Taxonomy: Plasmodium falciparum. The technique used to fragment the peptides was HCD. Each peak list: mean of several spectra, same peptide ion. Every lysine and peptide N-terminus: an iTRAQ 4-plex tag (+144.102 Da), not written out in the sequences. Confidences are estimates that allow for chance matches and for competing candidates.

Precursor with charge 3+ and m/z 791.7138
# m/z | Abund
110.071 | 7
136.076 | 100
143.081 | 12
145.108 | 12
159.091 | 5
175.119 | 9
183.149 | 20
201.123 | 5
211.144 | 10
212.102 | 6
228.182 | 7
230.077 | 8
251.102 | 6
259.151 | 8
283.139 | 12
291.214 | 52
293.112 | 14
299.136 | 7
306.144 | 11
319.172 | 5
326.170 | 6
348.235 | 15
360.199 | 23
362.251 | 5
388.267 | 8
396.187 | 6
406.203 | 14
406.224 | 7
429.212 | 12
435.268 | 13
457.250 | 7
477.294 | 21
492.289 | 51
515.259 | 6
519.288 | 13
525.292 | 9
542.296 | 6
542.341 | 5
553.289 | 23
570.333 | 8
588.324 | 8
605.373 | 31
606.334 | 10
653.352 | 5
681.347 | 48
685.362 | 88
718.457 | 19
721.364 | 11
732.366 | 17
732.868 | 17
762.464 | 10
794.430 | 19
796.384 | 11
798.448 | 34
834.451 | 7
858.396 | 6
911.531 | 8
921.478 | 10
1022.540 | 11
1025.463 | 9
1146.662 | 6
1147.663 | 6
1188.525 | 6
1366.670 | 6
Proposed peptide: NFFQLIDYYNDNYISSGR
Match probability: 99%
Other possibilities: nothing close
PTMs: only the fixed ones
Theoretical neutral mass: 2372.1195 Da
Explained intensity: 31%
Bond coverage: 12 of 17
Marked peaks: imm Y (136.076); tag ion (145.108); y1+ (175.119); b1+ (259.151); y3+ (319.172); y4+ (406.203); b2+ (406.224); y5+ (519.288); a3+ (525.292); b3+ (553.289); a4+ (653.352); b4+ (681.347); b5+ (794.430); b7+ (1022.540); y9+ (1025.463); y10+ (1188.525)